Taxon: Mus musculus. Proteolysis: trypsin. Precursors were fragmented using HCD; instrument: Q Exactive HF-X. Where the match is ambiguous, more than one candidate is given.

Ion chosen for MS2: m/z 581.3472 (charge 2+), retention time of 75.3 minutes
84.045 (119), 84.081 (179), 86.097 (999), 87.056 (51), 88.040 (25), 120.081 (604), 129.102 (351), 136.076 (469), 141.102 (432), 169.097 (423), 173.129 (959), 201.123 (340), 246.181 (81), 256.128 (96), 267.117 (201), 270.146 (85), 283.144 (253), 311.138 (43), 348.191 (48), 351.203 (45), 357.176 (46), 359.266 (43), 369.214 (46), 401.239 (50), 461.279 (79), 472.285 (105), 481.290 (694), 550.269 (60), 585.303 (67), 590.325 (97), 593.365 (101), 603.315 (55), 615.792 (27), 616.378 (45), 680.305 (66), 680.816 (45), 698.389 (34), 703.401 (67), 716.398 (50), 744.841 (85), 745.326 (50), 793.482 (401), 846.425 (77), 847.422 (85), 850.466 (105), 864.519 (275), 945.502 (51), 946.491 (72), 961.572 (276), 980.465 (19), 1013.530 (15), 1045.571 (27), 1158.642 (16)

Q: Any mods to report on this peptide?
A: Negative.

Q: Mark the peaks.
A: {"246.181": "y2 +VK", "359.266": "y3 +L", "593.365": "y5 +SF", "793.482": "y7 +SL", "864.519": "y8 +A", "961.572": "y9 +P", "481.290": "y9++", "201.123": "b2 +SL", "369.214": "b4 +PA", "129.102": "y1-H2O", "472.285": "y9-H2O++", "351.203": "b4-H2O", "173.129": "a2", "141.102": "PA-CO internal", "169.097": "PA internal", "256.128": "PAS internal", "348.191": "LSF internal", "461.279": "LSFL internal", "603.315": "PASLSF internal", "84.081": "immonium K-NH3", "86.097": "immonium L/I", "120.081": "immonium F"}

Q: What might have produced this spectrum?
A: {"SLPASLSFLVK": "99%"}

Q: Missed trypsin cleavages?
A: None present.

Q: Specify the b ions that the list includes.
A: b2 and b4.

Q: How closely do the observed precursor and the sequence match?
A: The expected m/z is 581.3475, making the error -0.6 ppm.